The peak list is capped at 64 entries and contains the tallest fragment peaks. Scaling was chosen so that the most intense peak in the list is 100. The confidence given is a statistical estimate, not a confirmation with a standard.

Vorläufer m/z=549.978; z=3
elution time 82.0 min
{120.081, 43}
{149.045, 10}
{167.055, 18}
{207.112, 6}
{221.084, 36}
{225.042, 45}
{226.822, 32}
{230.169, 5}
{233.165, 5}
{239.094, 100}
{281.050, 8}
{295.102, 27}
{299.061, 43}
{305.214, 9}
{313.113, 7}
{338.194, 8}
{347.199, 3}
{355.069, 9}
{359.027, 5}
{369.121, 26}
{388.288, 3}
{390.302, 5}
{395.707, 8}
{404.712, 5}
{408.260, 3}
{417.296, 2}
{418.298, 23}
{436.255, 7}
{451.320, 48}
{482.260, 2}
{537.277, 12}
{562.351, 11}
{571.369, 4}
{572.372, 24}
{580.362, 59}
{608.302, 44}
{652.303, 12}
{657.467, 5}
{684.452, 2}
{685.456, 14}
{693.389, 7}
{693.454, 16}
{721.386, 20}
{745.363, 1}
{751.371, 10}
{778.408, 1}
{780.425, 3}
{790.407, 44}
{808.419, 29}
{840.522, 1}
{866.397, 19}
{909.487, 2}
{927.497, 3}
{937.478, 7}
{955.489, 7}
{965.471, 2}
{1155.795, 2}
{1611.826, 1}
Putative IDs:
1. [TMTpro]-MDGISFLEK[TMTpro], confident
Modified residues: a TMTpro tag on the N-terminus and a TMTpro tag on K9; Formula: C62[13C]14H124N12[15N]4O21S; Intensity explained: 38%; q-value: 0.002; Protein: Protein-glutamate methylesterase/protein-glutamine glutaminase (cheB, P62635); Position in protein: 63-71; Protein's organism: Bdellovibrio bacteriovorus; Observed mass: 1646.912 Da; Order not shown by the fragments: D2-G3
Fragment matches:
- y2, 580.362
- y1, 451.320
- b5-H2O, 790.407
- b3, 608.302
- immonium F, 120.081
- b5, 808.419
- b4, 721.386
- y2-H2O, 562.351
- intact tag, 305.214
- b1, 436.255
- a4, 693.389
- b6-H2O, 937.478
- b6, 955.489
- a6, 927.497
- a1, 408.260
- a5, 780.425
- y4, 840.522

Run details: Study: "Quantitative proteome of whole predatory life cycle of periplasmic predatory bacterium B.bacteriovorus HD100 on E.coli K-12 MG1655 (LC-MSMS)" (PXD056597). Taxon: Bdellovibrio bacteriovorus HD100. Sample details: strain: HD100 and K-12 MG1655; material: cell pellet; genotype: wild type; medium: Ca/HEPES buffer. The digestion used trypsin. Analysis was carried out on Orbitrap Fusion Lumos.